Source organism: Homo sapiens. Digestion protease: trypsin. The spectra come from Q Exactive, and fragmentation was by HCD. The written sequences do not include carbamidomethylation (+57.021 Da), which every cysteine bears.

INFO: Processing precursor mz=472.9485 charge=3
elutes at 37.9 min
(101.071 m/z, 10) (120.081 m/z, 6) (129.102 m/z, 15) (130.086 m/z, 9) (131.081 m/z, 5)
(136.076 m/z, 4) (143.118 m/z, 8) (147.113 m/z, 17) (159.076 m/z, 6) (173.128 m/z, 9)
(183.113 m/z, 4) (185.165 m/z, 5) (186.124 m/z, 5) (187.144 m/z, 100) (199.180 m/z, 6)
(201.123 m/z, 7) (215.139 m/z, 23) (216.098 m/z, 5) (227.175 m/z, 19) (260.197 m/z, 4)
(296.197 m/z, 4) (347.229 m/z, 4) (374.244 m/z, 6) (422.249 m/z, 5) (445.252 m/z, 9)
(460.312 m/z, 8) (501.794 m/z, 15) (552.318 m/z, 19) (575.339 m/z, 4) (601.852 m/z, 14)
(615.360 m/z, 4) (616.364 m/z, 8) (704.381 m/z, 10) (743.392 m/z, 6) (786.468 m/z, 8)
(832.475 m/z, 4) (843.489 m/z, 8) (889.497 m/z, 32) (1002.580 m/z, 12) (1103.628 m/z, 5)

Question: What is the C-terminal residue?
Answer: K = lysine.

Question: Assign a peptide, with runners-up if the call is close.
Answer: TLVTLGKEDLSIK
How sure: 99%

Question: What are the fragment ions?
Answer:
y1-H2O+ 129.102
y1-NH3+ 130.086
y1+ 147.113
int(VT-CO) 173.128
int(VT-H2O) 183.113
int(GK) 186.124
a2+ 187.144
int(VT) 201.123
b2+ 215.139
y2+ 260.197
b3-H2O+ 296.197
y3+ 347.229
y8++ 445.252
y4+ 460.312
y9++ 501.794
y10++ 552.318
y5+ 575.339
y11++ 601.852
y6+ 704.381
y7+ 832.475
y8+ 889.497
y9+ 1002.580
y10+ 1103.628

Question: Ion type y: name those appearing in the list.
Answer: y1, y2, y3, y4, y5, y6, y7, y8, y9, y10 and y11.

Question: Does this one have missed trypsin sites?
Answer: Missed cleavages: 1; C-terminal to K7.

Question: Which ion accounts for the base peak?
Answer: What appears at m/z 187.144 is a2+, namely the first 2 residues (TL), charge 1+, minus CO.